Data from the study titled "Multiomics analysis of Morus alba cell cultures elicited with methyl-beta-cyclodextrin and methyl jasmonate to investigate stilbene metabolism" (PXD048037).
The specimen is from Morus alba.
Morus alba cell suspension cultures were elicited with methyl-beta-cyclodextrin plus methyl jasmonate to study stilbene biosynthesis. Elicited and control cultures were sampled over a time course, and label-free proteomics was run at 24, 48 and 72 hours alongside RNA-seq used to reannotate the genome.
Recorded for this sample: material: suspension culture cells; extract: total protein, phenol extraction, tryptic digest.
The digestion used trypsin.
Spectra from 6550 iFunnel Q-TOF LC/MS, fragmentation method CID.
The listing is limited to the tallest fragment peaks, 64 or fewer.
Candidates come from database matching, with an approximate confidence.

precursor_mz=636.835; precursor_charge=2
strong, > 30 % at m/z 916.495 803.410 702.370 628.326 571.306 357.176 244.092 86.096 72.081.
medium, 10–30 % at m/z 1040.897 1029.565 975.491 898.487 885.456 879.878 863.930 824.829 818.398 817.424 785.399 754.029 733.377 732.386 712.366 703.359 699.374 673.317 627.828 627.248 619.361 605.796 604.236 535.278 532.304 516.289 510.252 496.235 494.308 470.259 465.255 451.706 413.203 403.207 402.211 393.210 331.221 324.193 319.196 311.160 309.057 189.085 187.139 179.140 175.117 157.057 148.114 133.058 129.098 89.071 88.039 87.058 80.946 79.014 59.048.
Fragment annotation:
86.096  immonium L/I
175.117  y1
244.092  b2
357.176  b3
393.210  y6-H2O++
402.211  y6++
403.207  y3
470.259  b4
516.289  y4
571.306  b5
627.828  parent-H2O++
628.326  parent-NH3++
702.370  y5
785.399  y6-H2O
803.410  y6
898.487  y7-H2O
916.495  y7
1029.565  y8
Ranked matches:
  NEILTWINNR (confidence 0.90)
Modifications: none | Molecular formula: C56H89N17O17 | Monoisotopic mass: 1271.6622 Da | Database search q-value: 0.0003 | Protein match: Protein ATEB1 homolog 2 (L484_005306, W9QQ60) | Protein positions: 17-26 | Neutral mass: 1271.655 Da